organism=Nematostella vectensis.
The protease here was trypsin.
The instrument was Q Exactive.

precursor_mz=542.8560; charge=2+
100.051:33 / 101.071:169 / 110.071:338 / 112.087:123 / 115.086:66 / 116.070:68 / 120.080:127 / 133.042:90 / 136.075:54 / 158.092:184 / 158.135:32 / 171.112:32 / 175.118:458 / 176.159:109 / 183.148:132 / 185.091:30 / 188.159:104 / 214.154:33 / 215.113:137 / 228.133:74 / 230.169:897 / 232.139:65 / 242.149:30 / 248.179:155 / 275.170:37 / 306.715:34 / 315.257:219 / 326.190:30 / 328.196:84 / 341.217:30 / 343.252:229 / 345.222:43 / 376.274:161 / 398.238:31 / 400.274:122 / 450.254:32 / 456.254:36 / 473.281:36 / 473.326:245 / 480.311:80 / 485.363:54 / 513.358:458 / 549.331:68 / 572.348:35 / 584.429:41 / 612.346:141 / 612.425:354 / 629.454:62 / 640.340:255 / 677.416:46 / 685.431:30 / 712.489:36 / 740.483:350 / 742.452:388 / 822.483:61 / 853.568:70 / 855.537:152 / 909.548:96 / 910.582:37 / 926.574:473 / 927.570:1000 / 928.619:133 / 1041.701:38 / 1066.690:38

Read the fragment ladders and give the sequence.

The precursor, m/z 542.8560 with charge state 2+, has neutral mass 1083.697 Da.

y series (read from the C-terminus; start 19.018, water plus a proton):
y1 175.118: +156.100 = R
y2 232.139: +57.021 = G
y3 345.222: +113.083 = L/I
y4 473.281: +128.059 = Q
y5 572.348: +99.067 = V
y6 685.431: +113.083 = L/I
y7 742.452: +57.021 = G
Mass difference, last y ion to MH+: 342.25 = L/I with the terminal +229.16

b-ion ladder, read starting at the N-terminus, from a single proton (1.007):
b1 343.252: +342.245 = L/I with the terminal +229.16
b2 400.274: +57.022 = G
b3 513.358: +113.084 = L/I
b4 612.425: +99.067 = V
b5 740.483: +128.058 = Q
b6 853.568: +113.085 = L/I
b7 910.582: +57.014 = G
Taking water and the last b ion from MH+ leaves 156.11 = R

The peptide that matches is (+229.16)-IGLVQLGR, with a calculated mass of 1083.697 Da. These steps cannot tell L from I.

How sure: very strong
Ion assignments:
mz,ion
101.071,immonium Q
112.087,immonium R-NH3
158.092,y1-NH3
175.118,y1
215.113,y2-NH3
230.169,tag ion
232.139,y2
315.257,a1
328.196,y3-NH3
341.217,internal LVQ
343.252,b1
345.222,y3
398.238,internal GLVQ
400.274,b2
456.254,y4-NH3
473.281,y4
485.363,a3
513.358,b3
572.348,y5
584.429,a4
612.425,b4
685.431,y6
712.489,a5
740.483,b5
742.452,y7
853.568,b6
910.582,b7